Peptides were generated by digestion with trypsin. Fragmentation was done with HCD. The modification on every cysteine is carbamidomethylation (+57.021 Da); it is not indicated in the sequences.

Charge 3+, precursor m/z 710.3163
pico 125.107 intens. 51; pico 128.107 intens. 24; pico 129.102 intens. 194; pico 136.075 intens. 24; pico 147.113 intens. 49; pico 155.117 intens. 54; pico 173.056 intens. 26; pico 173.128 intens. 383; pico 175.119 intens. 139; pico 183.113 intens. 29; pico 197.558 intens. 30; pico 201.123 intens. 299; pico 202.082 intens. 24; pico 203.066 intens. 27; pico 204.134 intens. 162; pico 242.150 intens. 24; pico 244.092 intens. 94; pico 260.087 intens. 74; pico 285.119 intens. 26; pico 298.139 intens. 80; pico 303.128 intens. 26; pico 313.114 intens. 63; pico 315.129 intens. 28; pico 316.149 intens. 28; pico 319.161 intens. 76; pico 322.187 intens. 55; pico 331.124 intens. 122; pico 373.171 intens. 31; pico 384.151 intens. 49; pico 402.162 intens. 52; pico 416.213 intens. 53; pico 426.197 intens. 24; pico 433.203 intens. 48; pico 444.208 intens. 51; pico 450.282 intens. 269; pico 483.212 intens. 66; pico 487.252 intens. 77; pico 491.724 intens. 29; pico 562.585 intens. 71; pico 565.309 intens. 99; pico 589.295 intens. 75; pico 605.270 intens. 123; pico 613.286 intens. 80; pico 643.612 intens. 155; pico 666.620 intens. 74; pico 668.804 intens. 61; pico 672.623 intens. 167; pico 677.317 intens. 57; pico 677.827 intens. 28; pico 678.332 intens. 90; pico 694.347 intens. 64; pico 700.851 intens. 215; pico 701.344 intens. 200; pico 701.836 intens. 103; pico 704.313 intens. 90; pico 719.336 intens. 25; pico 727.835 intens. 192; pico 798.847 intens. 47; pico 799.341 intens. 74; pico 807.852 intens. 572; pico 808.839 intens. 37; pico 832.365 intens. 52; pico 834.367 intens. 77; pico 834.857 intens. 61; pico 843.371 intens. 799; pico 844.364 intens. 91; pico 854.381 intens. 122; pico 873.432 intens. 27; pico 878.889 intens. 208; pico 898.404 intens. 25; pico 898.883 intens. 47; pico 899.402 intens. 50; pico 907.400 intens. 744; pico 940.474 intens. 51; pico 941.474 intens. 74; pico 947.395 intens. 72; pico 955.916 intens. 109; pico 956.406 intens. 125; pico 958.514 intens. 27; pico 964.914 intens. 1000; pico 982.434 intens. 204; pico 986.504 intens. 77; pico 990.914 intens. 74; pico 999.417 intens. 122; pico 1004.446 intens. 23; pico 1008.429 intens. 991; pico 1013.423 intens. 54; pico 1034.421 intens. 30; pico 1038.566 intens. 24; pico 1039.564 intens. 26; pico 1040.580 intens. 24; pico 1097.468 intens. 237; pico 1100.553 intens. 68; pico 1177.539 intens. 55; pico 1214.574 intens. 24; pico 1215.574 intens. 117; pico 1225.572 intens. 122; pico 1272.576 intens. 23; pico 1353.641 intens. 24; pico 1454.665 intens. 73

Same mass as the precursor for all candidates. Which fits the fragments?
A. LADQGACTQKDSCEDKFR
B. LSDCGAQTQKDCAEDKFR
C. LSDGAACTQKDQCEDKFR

Option C: LSDGAACTQKDQCEDKFR.

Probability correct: 99%
Peak labels: 173.06 internal DG | 173.13 a2 | 175.12 y1 | 183.11 b2-H2O | 201.12 b2 | 203.07 internal SD | 244.09 internal DQ | 260.09 internal SDG | 298.14 b3-H2O | 315.13 internal DGAA | 316.15 b3 | 322.19 y2 | 331.12 internal SDGA | 373.17 b4 | 416.21 a5 | 426.20 b5-H2O | 444.21 b5 | 450.28 y3 | 483.21 y7-NH3++ | 491.72 y7++ | 565.31 y4 | 605.27 y15+++ | 613.29 y9++ | 643.61 y16+++ | 668.80 y10-NH3++ | 672.62 y17+++ | 677.32 y10++ | 694.35 y5 | 704.31 precursor-H2O+++ | 727.84 y11++ | 798.85 y12-H2O++ | 799.34 y12-NH3++ | 807.85 y12++ | 834.37 y13-H2O++ | 834.86 y13-NH3++ | 843.37 y13++ | 854.38 y6 | 878.89 y14++ | 898.88 y15-NH3++ | 907.40 y15++ | 955.92 y16-H2O++ | 956.41 y16-NH3++ | 964.91 y16++ | 982.43 y7 | 999.42 y17-H2O++ | 1008.43 y17++ | 1097.47 y8 | 1225.57 y9 | 1454.67 y11